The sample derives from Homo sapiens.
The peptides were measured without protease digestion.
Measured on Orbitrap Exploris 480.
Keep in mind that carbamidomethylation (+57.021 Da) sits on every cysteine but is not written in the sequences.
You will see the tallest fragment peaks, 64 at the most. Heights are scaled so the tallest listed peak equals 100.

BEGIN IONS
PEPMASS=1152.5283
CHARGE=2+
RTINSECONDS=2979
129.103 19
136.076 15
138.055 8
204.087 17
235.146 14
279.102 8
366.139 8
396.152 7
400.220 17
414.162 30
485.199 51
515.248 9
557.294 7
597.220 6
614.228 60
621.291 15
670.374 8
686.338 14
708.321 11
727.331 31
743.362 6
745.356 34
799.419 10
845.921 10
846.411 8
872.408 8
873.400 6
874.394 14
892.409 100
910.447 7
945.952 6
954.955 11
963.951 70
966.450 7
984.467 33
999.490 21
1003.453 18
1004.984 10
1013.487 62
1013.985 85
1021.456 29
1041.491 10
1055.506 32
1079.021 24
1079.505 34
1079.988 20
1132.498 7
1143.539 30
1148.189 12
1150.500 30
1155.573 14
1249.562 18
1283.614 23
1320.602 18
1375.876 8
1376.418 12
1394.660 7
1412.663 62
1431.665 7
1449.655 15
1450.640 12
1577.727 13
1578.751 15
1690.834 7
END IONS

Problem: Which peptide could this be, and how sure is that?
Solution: (-17.03)-QSSQAELKEAVEEPSSKDVME
Posterior probability: 99%

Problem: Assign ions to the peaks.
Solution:
279.102 → y2
396.152 → b4-H2O
400.220 → int. PSSK
414.162 → b4
485.199 → b5
515.248 → int. PSSKD
597.220 → b6-NH3
621.291 → y5
708.321 → y6
727.331 → b7
845.921 → y15 2+
874.394 → y8-H2O
892.409 → y8
910.447 → y16 2+
945.952 → y17 2+
954.955 → b18-H2O 2+
963.951 → b18 2+
966.450 → b9-H2O
984.467 → b9
1003.453 → y9-H2O
1004.984 → b19-NH3 2+
1013.487 → b19 2+
1013.985 → b19 2+ 13C
1021.456 → y9
1055.506 → b10
1079.021 → b20 2+
1132.498 → y10-H2O
1143.539 → parent-H2O 2+
1150.500 → y10
1249.562 → y11
1283.614 → b12
1320.602 → y12
1394.660 → b13-H2O
1412.663 → b13
1449.655 → y13
1577.727 → y14
1578.751 → b15-H2O
1690.834 → y15

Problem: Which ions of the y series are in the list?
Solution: y2, y5, y6, y8, y9, y10, y11, y12, y13, y14, y15, y16 and y17.

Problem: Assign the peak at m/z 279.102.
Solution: The ion y2 accounts for m/z 279.102: the last 2 residues (ME), charge 1+.

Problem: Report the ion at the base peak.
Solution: The ion at m/z 892.409 is y8, corresponding to the last 8 residues (PSSKDVME), charge 1+.

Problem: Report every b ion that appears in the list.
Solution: b4, b5, b7, b9, b10, b12, b13, b18, b19 and b20.